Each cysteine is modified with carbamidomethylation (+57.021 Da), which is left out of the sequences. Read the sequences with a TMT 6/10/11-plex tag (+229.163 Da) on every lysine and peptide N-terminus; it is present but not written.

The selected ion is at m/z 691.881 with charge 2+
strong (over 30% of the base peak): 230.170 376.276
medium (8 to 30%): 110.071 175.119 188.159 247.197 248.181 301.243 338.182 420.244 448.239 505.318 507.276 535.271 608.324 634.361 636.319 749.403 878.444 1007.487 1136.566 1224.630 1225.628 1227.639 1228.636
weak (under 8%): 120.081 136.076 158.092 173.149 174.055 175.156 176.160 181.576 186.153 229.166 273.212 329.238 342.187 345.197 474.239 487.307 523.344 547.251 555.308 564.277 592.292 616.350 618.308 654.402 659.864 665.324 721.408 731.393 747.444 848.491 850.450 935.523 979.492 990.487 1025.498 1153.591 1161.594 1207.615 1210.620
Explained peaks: {"230.170": "intact tag", "376.276": "y1", "636.319": "b3", "448.239": "b1", "878.444": "b5", "420.244": "a1", "505.318": "y2", "749.403": "b4", "608.324": "a3", "507.276": "a2", "535.271": "b2", "634.361": "y3", "1007.487": "b6", "935.523": "y6", "747.444": "y4", "721.408": "a4", "850.450": "a5", "848.491": "y5", "618.308": "b3-H2O", "979.492": "a6", "731.393": "b4-H2O", "616.350": "y3-H2O", "487.307": "y2-H2O"}
Proposed sequence: W[Dioxidation]STLEEK [probable]
Modifications: dioxidation on W1
Elemental formula: C56[13C]8H101N11[15N]2O20
Explained intensity: 58%
Cleavages seen: 6 of 6
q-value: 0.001
Protein's organism: Mus musculus

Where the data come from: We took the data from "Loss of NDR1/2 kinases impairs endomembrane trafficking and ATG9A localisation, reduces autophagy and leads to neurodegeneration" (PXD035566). The sample is from Mus musculus. Sample conditions: strain: C57BL/6J background; material: hippocampus; time: postnatal day 20; extract: total proteome (phospho-enrichment flow-through), high-pH reversed-phase fraction; tmt mix: 5 control and 5 Ndr1/2 double knockout hippocampi; fraction: high-pH fraction 4. The digesting enzyme was trypsin. For these measurements the instrument was Orbitrap Eclipse and fragmentation was done by HCD.